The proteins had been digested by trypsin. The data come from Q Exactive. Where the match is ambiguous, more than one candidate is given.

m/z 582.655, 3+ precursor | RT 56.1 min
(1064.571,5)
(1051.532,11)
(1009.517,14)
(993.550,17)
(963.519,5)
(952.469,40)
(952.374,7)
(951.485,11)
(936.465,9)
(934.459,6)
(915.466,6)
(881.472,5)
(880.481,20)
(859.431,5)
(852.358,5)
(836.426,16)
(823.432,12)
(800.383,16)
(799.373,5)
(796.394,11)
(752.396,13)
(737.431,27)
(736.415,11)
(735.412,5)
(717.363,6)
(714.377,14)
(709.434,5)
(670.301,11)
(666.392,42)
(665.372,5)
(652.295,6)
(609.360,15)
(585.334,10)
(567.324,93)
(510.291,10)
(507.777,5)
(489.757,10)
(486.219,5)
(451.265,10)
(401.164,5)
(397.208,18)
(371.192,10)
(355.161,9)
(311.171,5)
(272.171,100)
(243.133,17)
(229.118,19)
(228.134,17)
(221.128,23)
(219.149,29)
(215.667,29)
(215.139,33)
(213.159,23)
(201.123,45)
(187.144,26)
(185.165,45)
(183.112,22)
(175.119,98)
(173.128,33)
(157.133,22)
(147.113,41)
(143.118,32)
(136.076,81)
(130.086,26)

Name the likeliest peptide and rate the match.
RVPVDVAEGDVVIYSK
ID confidence: very strong, 99%
Alternatives: n/a

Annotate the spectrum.
  130.086 y1-NH3
  136.076 imm(Y)
  147.113 y1
  371.192 internal GDVV
  397.208 y3
  401.164 internal EGDV
  510.291 y4
  567.324 b5
  609.360 y5
  666.392 b6
  709.434 a7
  737.431 b7
  880.481 y8
  1009.517 y9

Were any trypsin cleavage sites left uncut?
No cut occurred after R1, so the count is 1.